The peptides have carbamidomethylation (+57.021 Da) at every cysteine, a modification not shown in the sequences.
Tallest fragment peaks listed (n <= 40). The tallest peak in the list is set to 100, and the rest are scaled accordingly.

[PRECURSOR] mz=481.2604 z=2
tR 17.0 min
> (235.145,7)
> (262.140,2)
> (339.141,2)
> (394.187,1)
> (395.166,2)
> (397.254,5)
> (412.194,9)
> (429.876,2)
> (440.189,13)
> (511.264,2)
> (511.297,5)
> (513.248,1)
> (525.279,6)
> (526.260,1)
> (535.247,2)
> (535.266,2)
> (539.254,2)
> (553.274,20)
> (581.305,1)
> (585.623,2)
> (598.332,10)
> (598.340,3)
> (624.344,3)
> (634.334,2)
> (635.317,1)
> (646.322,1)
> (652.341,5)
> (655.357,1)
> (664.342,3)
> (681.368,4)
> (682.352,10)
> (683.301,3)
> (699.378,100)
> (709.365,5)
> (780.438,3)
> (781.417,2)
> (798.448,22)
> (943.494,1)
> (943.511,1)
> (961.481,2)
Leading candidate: YVTSNHLK, near certain, 99%
Elemental formula: C43H68N12O13
Theoretical neutral mass: 960.5029 Da
Cleavages seen: 5 of 7
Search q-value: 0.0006
Protein match: Large ribosomal subunit assembly factor BipA (typA, A0A3M7TIZ1)
Residues the ladder does not order: H6-K8
Assigned peaks:
| m/z | ion |
|---|---|
| 235.145 | a2 |
| 339.141 | internal SNH |
| 397.254 | y3 |
| 440.189 | internal TSNH |
| 511.297 | y4 |
| 581.305 | y5-NH3 |
| 598.332 | y5 |
| 681.368 | y6-H2O |
| 682.352 | y6-NH3 |
| 699.378 | y6 |
| 780.438 | y7-H2O |
| 781.417 | y7-NH3 |
| 798.448 | y7 |

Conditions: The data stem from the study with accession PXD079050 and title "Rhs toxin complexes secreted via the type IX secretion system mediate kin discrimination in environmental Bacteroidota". The biological source of the sample is Chryseobacterium nematophagum. The study asks how Rhs toxin complexes (RtnA, RtnB, RtnC) of Chryseobacterium nematophagum are secreted and whether secretion depends on the type IX secretion system. Culture supernatant proteins (secretomes) from wild type and a T9SS mutant were compared by label-free proteomics, three replicates each. The sample: material: culture supernatant (secreted proteins); time: overnight culture; extract: TCA precipitation. The sample was digested using trypsin. MS used: timsTOF HT.